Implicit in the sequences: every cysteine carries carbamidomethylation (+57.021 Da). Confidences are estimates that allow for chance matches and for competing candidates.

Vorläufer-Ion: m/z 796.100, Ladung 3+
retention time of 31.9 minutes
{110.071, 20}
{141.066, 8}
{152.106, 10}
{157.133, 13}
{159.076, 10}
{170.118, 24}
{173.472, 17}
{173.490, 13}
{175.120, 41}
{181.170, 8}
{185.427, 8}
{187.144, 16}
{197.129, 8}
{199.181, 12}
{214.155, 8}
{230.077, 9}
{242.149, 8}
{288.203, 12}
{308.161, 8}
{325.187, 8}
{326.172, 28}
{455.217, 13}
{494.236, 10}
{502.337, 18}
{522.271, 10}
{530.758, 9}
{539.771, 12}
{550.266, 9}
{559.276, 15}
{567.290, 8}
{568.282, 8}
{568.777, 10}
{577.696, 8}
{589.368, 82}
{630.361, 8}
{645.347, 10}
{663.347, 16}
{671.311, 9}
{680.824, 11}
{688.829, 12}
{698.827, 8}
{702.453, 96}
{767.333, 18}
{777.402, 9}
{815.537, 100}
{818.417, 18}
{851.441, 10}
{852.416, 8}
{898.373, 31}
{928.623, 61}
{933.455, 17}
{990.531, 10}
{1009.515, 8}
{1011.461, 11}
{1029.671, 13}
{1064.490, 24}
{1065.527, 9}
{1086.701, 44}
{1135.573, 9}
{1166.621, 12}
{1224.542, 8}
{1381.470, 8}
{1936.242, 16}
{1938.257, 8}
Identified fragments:
- y6, 815.54
- y5, 702.45
- y4, 589.37
- y7, 928.62
- y9, 1086.70
- y1, 175.12
- b3-NH3, 326.17
- imm H, 110.07
- y3, 502.34
- b6-NH3, 663.35
- y8, 1029.67
- y2, 288.20
- b12-H2O(2+), 539.77
- b9, 851.44
- b13-NH3(2+), 568.78
- GT internal, 159.08
- b5-NH3, 550.27
- b13-H2O(2+), 568.28
- b5, 567.29
- a2, 214.16
- GT-H2O internal, 141.07
- b11, 1009.52
- b3-H2O, 325.19
- b2, 242.15
Hits:
* QLTHSLGGGTGSGM[+15.9949]GTLLISK[+86.0368]IR	0.90
Mods: oxidation on M14 and hydroxyisobutyrylation on K21 | Elemental formula: C101H176N30O34S | Monoisotopic mass: 2385.2686 Da | Backbone bonds with an ion: 13 of 22 | Measured neutral mass: 2385.278 Da | Cleavage: one end was not made by the enzyme

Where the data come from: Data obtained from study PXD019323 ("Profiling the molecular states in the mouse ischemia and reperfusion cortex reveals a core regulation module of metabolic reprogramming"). Sample organism: Mus musculus. Proteins were proteolysed with trypsin. The instrument was Q Exactive Plus, and the fragmentation method was HCD.